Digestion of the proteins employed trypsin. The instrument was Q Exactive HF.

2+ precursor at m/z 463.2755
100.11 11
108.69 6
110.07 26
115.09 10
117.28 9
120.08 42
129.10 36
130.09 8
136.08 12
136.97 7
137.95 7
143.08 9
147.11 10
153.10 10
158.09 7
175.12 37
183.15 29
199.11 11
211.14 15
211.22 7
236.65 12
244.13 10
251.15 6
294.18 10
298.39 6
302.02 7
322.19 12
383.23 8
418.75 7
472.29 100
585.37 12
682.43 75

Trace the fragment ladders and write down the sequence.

Given a precursor m/z of 463.2755 and a charge of 2+, the neutral mass equals 924.536 Da.

y series, read from the C-terminus, beginning at water plus a proton (19.018):
y1 175.12: +156.10 = R
y(n) 472.29: +297.17 = an unread stretch
y(n) 585.37: +113.08 = L/I
y(n) 682.43: +97.06 = P
Delta mass, final y ion to intact peptide (MH+): 243.11 = possibly D + K, or G + W, or R + S (order not shown)

Reading the b ions from the N-terminus, with a proton (1.007) as the start:
b2 143.08: +142.07 = perhaps A + A
b3 244.13: +101.05 = T

These steps get as far as {142.07}TPL{297.17}R, leaving the gaps open. Leu and Ile weigh the same, so both are written L.

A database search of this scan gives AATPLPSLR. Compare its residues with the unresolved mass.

- AA: calculated 142.074, observed 142.07
- PSL: calculated 297.169, observed 297.17
Calculated mass 924.539 Da; observed 924.536 Da.

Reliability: high
Assigned peaks: {"472.29": "y4", "682.43": "y6", "175.12": "y1", "183.15": "int PL-CO", "211.14": "int PL", "585.37": "y5", "236.65": "y4²⁺", "199.11": "int TP", "115.09": "a2", "244.13": "b3", "143.08": "b2", "383.23": "y7-H2O²⁺", "158.09": "y1-NH3", "418.75": "y8-H2O²⁺"}